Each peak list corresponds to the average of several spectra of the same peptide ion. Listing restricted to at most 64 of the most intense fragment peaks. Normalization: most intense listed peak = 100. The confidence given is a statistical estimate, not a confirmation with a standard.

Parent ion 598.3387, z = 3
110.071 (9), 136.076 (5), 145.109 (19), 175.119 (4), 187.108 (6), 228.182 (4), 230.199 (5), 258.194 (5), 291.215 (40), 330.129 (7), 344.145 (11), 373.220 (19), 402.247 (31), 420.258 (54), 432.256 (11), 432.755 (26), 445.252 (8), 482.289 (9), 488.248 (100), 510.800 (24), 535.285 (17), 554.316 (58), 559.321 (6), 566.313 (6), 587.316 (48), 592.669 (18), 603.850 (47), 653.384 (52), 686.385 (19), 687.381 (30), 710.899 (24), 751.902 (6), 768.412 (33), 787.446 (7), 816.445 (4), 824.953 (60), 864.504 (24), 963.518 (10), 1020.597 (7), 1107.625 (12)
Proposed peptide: (itraq4)-IDDVVSGVGK(itraq4)DEK(itraq4), probability 0.99
Modifications: an iTRAQ 4-plex tag on the N-terminus, an iTRAQ 4-plex tag on K10 and an iTRAQ 4-plex tag on K13 | Elemental formula: C69[13C]9H133N18[15N]3O26 | Explained intensity: 85% | Bonds covered: 11 of 12 | Residues the ladder does not order: G9-K10
What each peak is:
145.11 → whole tag
187.11 → internal-VS
230.20 → a1
258.19 → b1
291.22 → y1
330.13 → internal-DDV
373.22 → b2
402.25 → y2-H2O
420.26 → y2
432.76 → y5^2+
445.25 → internal-GK(itraq4)D
482.29 → y6^2+
488.25 → b3
510.80 → y7^2+
535.29 → y3
554.32 → y8^2+
559.32 → a4
587.32 → b4
592.67 → precursor-NH3^3+
603.85 → y9^2+
653.38 → y10^2+
686.39 → b5
687.38 → b11^2+
710.90 → y11^2+
751.90 → b12^2+
768.41 → y12^2+
864.50 → y5
1020.60 → y7
1107.63 → y8

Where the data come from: The sample analysed here came from Plasmodium falciparum. Fragment ions were generated by HCD.